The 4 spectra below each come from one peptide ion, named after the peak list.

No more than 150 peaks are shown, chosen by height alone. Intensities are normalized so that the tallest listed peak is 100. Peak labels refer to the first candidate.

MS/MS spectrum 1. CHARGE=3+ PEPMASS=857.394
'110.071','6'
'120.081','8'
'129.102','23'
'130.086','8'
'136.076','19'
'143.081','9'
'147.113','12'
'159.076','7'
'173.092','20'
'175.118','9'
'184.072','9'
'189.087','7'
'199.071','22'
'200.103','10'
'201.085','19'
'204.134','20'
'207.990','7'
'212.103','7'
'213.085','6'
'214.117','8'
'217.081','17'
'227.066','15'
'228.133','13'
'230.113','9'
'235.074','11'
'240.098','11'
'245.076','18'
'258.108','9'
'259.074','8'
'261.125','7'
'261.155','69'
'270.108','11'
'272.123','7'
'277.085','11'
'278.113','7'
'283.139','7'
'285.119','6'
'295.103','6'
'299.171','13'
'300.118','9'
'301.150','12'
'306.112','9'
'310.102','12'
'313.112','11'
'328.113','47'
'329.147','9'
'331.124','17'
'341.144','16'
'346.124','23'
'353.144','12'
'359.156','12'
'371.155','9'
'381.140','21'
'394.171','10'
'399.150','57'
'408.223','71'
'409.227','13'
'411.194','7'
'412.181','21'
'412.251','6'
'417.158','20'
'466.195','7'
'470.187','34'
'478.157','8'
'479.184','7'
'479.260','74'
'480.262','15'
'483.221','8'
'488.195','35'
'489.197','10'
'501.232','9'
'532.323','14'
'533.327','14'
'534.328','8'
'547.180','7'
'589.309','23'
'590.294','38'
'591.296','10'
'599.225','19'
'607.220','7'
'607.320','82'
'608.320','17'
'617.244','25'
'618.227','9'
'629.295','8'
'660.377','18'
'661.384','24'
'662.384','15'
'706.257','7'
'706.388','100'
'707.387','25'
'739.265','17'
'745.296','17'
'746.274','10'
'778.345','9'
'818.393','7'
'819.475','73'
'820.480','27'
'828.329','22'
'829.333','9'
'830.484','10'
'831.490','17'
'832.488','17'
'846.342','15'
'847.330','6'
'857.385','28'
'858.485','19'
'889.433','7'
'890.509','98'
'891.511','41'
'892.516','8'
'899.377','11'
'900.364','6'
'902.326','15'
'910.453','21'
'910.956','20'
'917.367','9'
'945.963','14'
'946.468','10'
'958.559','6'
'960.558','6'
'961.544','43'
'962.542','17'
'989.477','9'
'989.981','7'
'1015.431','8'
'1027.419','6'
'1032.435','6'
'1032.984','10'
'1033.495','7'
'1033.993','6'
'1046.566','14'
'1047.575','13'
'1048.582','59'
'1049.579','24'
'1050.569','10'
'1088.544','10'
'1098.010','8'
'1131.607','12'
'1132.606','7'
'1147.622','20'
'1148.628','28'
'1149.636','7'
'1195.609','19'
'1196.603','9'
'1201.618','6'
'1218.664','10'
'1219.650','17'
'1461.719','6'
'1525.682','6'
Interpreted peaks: 147.113 -> y(1), 204.134 -> y(2), 261.155 -> y(3), 408.223 -> y(4), 479.260 -> y(5), 607.320 -> y(6), 706.388 -> y(7), 819.475 -> y(8), 890.509 -> y(9), 961.544 -> y(10), 1048.582 -> y(11), 1195.609 -> y(12), 245.076 -> b(2), 346.124 -> b(3), 417.158 -> b(4), 488.195 -> b(5), 617.244 -> b(6), 745.296 -> b(7), 846.342 -> b(8), 129.102 -> y(1)-H2O, 130.086 -> y(1)-NH3, 590.294 -> y(6)-NH3, 1131.607 -> y(12)-CH4SO, 589.309 -> y(12)-H2O++, 818.393 -> y(17)-H2O++, 1032.984 -> y(21)-H2O++, 227.066 -> b(2)-H2O, 328.113 -> b(3)-H2O, 399.150 -> b(4)-H2O, 470.187 -> b(5)-H2O, 599.225 -> b(6)-H2O, 828.329 -> b(8)-H2O, 899.377 -> b(9)-H2O, 900.364 -> b(9)-NH3, 1027.419 -> b(10)-H2O, 217.081 -> a(2), 143.081 -> internal AA, 159.076 -> internal SA, 173.092 -> internal TA, 200.103 -> internal AQ, 201.085 -> internal AE, 212.103 -> internal QT-H2O, 228.133 -> internal VQ, 230.113 -> internal QT, 235.074 -> internal M(ox)S, 240.098 -> internal EQ-H2O, 258.108 -> internal EQ, 259.074 -> internal EM(ox)-H2O, 272.123 -> internal AAE, 277.085 -> internal EM(ox), 283.139 -> internal QTA-H2O, 299.171 -> internal VQA, 301.150 -> internal QTA, 306.112 -> internal M(ox)SA, 329.147 -> internal AEQ, 331.124 -> internal GGSE, 341.144 -> internal EQT-H2O, 359.156 -> internal EQT, 120.081 -> F immonium, 409.227 -> y(4) 13C, 480.262 -> y(5) 13C, 489.197 -> b(5) 13C, 591.296 -> y(6)-NH3 13C, 608.320 -> y(6) 13C, 707.387 -> y(7) 13C, 820.480 -> y(8) 13C, 829.333 -> b(8)-H2O 13C, 891.511 -> y(9) 13C, 892.516 -> y(9) 13C2, 962.542 -> y(10) 13C, 1049.579 -> y(11) 13C, 1132.606 -> y(12)-CH4SO 13C, 1196.603 -> y(12) 13C
Candidates:
- EDTAAEQTAQGGSEM(ox)SAALVQAFGGK 99%

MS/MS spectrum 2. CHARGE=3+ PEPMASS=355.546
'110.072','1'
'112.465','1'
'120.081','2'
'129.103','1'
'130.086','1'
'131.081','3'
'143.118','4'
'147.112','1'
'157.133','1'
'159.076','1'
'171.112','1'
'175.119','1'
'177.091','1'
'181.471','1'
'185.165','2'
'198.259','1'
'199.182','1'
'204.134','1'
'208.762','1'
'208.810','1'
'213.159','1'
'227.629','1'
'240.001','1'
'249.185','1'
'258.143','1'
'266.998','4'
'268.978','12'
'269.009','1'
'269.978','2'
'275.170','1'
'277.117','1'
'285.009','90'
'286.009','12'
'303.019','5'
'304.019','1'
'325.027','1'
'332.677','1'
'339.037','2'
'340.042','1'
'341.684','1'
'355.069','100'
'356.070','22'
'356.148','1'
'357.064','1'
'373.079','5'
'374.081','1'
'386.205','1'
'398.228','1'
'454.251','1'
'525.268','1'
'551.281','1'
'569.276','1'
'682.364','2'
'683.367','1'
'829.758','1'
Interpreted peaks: 175.119 -> y(1), 454.251 -> y(4), 227.629 -> y(4)++, 569.276 -> y(5), 682.364 -> y(6), 341.684 -> y(6)++, 398.228 -> y(7)++, 171.112 -> b(2), 332.677 -> y(6)-H2O++, 143.118 -> a(2), 110.072 -> H immonium, 683.367 -> y(6) 13C
Candidates:
- GIVLLDHAAR 90%

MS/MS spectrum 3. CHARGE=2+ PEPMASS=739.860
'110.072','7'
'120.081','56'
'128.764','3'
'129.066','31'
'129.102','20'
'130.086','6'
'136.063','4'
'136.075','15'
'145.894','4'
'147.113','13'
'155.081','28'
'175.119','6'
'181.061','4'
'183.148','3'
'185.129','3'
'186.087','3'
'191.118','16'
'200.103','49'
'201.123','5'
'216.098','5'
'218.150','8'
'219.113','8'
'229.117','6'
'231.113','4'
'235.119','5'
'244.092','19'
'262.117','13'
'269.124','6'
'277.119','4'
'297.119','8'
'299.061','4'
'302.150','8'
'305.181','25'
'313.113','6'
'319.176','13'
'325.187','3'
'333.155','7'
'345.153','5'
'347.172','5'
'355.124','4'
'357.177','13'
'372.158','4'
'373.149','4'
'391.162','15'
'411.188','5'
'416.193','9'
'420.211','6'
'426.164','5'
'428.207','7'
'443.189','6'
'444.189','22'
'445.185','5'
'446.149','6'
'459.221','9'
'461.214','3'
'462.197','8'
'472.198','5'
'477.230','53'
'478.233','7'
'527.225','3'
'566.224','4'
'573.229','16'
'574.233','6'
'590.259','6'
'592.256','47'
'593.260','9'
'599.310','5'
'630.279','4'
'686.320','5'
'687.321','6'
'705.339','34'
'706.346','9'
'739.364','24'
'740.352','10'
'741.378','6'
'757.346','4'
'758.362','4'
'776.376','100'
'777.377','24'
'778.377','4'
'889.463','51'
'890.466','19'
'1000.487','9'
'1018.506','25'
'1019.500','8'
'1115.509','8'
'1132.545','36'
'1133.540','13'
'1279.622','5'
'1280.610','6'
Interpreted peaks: 147.113 -> y(1), 218.150 -> y(2), 305.181 -> y(3), 420.211 -> y(4), 477.230 -> y(5), 592.256 -> y(6), 705.339 -> y(7), 776.376 -> y(8), 889.463 -> y(9), 1018.506 -> y(10), 1132.545 -> y(11), 1279.622 -> y(12), 129.066 -> b(2), 200.103 -> b(3), 347.172 -> b(4), 461.214 -> b(5), 590.259 -> b(6), 129.102 -> y(1)-H2O, 130.086 -> y(1)-NH3, 201.123 -> y(2)-NH3, 459.221 -> y(5)-H2O, 687.321 -> y(7)-H2O, 758.362 -> y(8)-H2O, 1000.487 -> y(10)-H2O, 1115.509 -> y(11)-NH3, 444.189 -> b(5)-NH3, 573.229 -> b(6)-NH3, 686.320 -> b(7)-NH3, 757.346 -> b(8)-NH3, 319.176 -> a(4), 185.129 -> internal IA, 191.118 -> internal AF-CO, 216.098 -> internal NE-CO, 219.113 -> internal AF, 229.117 -> internal ID, 244.092 -> internal NE, 262.117 -> internal FN, 333.155 -> internal AFN, 357.177 -> internal NEI, 373.149 -> internal FNE-H2O, 391.162 -> internal FNE, 462.197 -> internal AFNE, 120.081 -> F immonium, 478.233 -> y(5) 13C, 574.233 -> b(6)-NH3 13C, 593.260 -> y(6) 13C, 706.346 -> y(7) 13C, 777.377 -> y(8) 13C, 778.377 -> y(8) 13C2, 890.466 -> y(9) 13C, 1019.500 -> y(10) 13C, 1133.540 -> y(11) 13C
Candidates:
- GAAFNEIAIDGDSAK 99%

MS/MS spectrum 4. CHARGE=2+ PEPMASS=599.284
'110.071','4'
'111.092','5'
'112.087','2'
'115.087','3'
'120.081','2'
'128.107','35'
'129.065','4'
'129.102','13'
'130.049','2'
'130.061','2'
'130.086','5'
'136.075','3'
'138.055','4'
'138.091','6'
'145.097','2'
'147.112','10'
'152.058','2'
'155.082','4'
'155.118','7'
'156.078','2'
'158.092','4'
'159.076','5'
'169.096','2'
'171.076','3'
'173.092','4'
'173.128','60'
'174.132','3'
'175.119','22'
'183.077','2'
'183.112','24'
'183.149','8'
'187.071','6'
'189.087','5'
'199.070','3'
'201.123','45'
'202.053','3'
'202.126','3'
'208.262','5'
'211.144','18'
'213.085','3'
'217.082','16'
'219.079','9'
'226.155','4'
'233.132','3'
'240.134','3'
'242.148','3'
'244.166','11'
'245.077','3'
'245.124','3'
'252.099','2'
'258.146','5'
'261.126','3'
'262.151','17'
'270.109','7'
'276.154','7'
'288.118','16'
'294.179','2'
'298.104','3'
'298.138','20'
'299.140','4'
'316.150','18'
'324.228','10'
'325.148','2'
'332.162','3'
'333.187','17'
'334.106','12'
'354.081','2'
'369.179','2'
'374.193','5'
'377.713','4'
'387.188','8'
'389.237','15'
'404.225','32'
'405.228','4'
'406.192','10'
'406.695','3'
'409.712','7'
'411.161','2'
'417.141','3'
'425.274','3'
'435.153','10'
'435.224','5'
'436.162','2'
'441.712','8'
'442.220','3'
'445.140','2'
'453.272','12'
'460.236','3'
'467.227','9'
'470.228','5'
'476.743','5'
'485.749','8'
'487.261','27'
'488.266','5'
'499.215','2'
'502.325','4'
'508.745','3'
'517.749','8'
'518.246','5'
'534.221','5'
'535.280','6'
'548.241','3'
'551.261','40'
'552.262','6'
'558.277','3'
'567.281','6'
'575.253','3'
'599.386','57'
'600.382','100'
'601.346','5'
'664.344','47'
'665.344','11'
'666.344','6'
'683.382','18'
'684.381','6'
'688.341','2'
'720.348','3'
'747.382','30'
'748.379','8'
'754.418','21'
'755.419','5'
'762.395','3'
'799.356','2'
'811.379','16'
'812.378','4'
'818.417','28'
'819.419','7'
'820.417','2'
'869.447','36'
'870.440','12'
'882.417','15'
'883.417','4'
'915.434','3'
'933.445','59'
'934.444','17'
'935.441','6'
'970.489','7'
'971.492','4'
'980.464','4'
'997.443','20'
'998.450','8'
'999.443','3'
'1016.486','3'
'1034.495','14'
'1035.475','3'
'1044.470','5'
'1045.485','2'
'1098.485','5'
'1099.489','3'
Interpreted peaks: 175.119 -> y(1), 262.151 -> y(2), 333.187 -> y(3), 404.225 -> y(4), 551.261 -> y(5), 664.344 -> y(6), 811.379 -> y(7), 406.192 -> y(7)++, 882.417 -> y(8), 441.712 -> y(8)++, 997.443 -> y(9), 1098.485 -> y(10), 201.123 -> b(2), 316.150 -> b(3), 387.188 -> b(4), 534.221 -> b(5), 158.092 -> y(1)-NH3, 245.124 -> y(2)-NH3, 487.261 -> y(5)-CH4SO, 747.382 -> y(7)-CH4SO, 374.193 -> y(7)-CH4SO++, 818.417 -> y(8)-CH4SO, 409.712 -> y(8)-CH4SO++, 933.445 -> y(9)-CH4SO, 1034.495 -> y(10)-CH4SO, 183.112 -> b(2)-H2O, 298.138 -> b(3)-H2O, 369.179 -> b(4)-H2O, 173.128 -> a(2), 567.281 -> p-CH4SO++, 270.109 -> internal TDA-H2O, 288.118 -> internal TDA, 332.162 -> internal AM(ox)L, 334.106 -> internal DAM(ox), 435.153 -> internal TDAM(ox), 112.087 -> R-NH3 immonium, 174.132 -> a(2) 13C, 202.126 -> b(2) 13C, 299.140 -> b(3)-H2O 13C, 405.228 -> y(4) 13C, 406.695 -> y(7)++ 13C, 488.266 -> y(5)-CH4SO 13C, 552.262 -> y(5) 13C, 665.344 -> y(6) 13C, 666.344 -> y(6) 13C2, 748.379 -> y(7)-CH4SO 13C, 812.378 -> y(7) 13C, 819.419 -> y(8)-CH4SO 13C, 820.417 -> y(8)-CH4SO 13C2, 883.417 -> y(8) 13C, 934.444 -> y(9)-CH4SO 13C, 935.441 -> y(9)-CH4SO 13C2, 998.450 -> y(9) 13C, 1099.489 -> y(10) 13C
Candidates:
- VTDAM(ox)LM(ox)AASR 99%

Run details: Digestion enzyme: trypsin. Recorded with HCD fragmentation (instrument: Q Exactive).